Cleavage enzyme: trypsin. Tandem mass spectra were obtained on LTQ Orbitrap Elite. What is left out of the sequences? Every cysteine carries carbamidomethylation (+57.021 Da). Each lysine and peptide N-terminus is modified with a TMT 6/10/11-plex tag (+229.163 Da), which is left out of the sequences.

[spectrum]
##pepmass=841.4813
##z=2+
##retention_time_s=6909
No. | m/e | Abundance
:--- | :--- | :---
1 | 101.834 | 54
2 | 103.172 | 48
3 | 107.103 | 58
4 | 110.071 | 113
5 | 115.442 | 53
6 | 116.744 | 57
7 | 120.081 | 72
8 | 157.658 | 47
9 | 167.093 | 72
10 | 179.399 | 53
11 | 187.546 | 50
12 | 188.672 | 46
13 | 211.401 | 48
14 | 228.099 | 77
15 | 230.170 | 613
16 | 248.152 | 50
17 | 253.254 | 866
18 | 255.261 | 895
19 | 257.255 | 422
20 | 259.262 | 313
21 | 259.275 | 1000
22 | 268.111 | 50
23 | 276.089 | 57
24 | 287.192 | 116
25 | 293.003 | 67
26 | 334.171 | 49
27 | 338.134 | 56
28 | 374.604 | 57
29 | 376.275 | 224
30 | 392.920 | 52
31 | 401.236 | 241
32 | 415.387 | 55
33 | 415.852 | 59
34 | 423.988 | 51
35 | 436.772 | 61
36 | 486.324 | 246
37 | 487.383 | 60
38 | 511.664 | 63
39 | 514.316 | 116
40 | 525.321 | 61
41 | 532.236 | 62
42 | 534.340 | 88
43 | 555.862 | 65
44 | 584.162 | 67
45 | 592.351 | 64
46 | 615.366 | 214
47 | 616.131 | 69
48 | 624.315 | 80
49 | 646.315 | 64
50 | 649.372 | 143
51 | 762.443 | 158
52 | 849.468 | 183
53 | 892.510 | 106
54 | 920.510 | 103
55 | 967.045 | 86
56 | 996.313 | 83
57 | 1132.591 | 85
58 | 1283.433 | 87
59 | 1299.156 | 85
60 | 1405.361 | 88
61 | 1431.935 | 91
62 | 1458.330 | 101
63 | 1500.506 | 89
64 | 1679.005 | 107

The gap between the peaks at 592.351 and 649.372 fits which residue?
gap=57.021; residue=glycine (G); residue mass=57.021

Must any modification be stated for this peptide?
None to report.

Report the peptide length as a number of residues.
Its length is 12 residues.

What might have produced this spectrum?
GNITFSAIGSEK
P(correct): 99%

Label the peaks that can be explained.
120.081 imm F | 230.170 whole tag | 287.192 b1 | 376.275 y1 | 401.236 b2 | 486.324 a3 | 514.316 b3 | 592.351 y3 | 615.366 b4 | 649.372 y4 | 762.443 b5 | 849.468 b6 | 892.510 a7 | 920.510 b7